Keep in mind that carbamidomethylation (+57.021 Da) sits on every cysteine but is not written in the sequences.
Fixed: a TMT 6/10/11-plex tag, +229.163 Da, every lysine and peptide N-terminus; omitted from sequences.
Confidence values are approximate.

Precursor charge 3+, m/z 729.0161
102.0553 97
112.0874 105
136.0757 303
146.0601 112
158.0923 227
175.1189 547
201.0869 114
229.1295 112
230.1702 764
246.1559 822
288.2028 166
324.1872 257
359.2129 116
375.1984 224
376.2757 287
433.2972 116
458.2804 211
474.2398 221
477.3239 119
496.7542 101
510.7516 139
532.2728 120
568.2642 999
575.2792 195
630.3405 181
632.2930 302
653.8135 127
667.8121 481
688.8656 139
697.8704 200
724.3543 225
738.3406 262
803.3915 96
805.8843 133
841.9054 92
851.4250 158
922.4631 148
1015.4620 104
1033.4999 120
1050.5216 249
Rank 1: EDRW[Trp->Kynurenin]AEDQALYAEEAR, probability 90%
Mods: oxidation to kynurenine on W4
Formula: C90[13C]4H142N25[15N]O34
Calculated monoisotopic mass: 2184.0286 Da
Precursor mass error: -1.0 ppm
Share of listed intensity explained: 77%
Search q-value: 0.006
Protein match: Synemin (Synm, Q70IV5)
Residues: 50-65
Taxon: Mus musculus
Precursor neutral mass: 2184.026 Da
Assignments: y1 (175.12), y2 (246.16), y3 (375.20), y5 (575.28), y6 (738.34), y7 (851.43), y8 (922.46), y9 (1050.52), b1 (359.21), b2 (474.24), b3 (630.34), b6(2+) (510.75), b7(2+) (568.26), b8(2+) (632.29), b9(2+) (667.81), b10(2+) (724.35), b11(2+) (805.88), y1-17 (158.09), y2-17 (229.13), y9-17 (1033.50), b4-17 (803.39), int. AE (201.09), imm E (102.06), imm R-17 (112.09), imm Y (136.08), intact tag (230.17)

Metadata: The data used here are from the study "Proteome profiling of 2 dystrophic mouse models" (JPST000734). The sample comes from Mus musculus. Conditions of this sample: strain: C57BL/6 background; material: tibialis anterior muscle; health: mixed: healthy and Duchenne muscular dystrophy models; time: 16 weeks of age; multiplexed genotypes: wild type, mdx, mdx52 (3 mice each); fraction: IEF fraction 16. The enzyme used for digestion was trypsin. Which instrument and fragmentation? Q Exactive and HCD.